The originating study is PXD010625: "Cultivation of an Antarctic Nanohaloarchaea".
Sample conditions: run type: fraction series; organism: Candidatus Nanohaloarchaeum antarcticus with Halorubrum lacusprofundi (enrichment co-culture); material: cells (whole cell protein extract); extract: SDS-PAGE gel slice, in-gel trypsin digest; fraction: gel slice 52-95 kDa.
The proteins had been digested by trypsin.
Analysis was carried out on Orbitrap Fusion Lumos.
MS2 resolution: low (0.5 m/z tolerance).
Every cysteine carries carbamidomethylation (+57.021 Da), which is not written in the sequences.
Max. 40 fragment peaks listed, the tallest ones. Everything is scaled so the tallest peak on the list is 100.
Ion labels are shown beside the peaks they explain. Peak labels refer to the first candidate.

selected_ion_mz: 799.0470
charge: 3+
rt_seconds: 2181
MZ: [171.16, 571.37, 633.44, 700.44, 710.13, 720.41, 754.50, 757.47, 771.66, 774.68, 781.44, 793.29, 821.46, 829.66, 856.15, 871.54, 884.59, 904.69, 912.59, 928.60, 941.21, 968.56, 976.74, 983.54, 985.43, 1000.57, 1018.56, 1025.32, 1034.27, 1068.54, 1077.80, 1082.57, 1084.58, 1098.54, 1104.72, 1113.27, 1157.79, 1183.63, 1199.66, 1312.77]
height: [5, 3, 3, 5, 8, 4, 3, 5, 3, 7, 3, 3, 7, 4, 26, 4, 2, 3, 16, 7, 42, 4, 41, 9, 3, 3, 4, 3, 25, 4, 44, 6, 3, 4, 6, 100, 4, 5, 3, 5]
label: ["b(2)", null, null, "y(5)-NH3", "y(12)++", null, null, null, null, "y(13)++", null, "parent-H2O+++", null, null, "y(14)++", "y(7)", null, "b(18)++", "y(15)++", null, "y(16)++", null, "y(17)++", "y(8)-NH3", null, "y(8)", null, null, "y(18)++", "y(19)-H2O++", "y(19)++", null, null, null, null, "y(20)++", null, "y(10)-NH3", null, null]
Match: AVASDAGLYEAFAEEGPEAWRR (confident)
Formula: C106H155N29O35 | Precursor error: -2.0 ppm | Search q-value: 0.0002 | Measured neutral mass: 2394.119 Da